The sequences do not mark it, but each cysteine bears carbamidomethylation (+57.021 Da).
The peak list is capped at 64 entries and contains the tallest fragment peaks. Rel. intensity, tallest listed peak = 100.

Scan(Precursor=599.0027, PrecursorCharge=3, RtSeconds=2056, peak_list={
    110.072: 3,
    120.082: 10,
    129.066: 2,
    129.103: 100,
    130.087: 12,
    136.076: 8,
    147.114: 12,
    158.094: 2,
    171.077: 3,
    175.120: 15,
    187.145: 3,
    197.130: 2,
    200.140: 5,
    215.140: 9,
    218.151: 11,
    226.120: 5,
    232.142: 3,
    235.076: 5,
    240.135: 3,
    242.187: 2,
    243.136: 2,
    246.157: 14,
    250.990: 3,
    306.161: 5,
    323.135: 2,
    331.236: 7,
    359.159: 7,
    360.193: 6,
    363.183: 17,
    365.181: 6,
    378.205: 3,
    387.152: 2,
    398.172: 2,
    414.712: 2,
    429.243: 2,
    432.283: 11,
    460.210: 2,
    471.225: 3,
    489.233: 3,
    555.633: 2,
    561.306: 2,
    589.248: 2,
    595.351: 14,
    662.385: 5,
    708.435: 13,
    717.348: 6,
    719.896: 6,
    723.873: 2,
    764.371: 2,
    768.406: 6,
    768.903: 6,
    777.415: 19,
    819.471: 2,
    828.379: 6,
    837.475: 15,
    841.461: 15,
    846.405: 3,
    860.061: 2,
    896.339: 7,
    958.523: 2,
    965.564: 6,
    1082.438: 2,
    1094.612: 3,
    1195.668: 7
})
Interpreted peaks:
y1 +K	147.114
y2 +A	218.151
y3 +L	331.236
y4 +T	432.283
y5 +Y	595.351
y6 +I	708.435
y7 +E	837.475
y8 +K	965.564
y9 +E	1094.612
y10 +T	1195.668
y11(2+) +K	662.385
y12(2+) +D	719.896
y13(2+) +N[Deamidated]	777.415
y14(2+) +K	841.461
y14(3+)	561.306
b2 +IK	242.187
b8	958.523
y1-H2O	129.103
y1-NH3	130.087
y2-H2O	200.140
y7-H2O	819.471
y13-H2O(2+)	768.406
y13-NH3(2+)	768.903
b12-H2O(2+)	723.873
internal KN[Deamidated]D	359.159
internal IYT-H2O	360.193
internal IYT	378.205
imm Y	136.076
Leading candidate: IKN[Deamidated]DKTEKEIYTLAK
Reliability: confident
Mods: deamidation on N3
Chemical formula: C80H135N19O27
Calculated mass: 1793.9775 Da
Error: +4.9 ppm
Share of listed intensity explained: 65%
Bond coverage: 14 of 14

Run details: This one is from Homo sapiens. For digestion, trypsin was used. The method of fragmentation was HCD.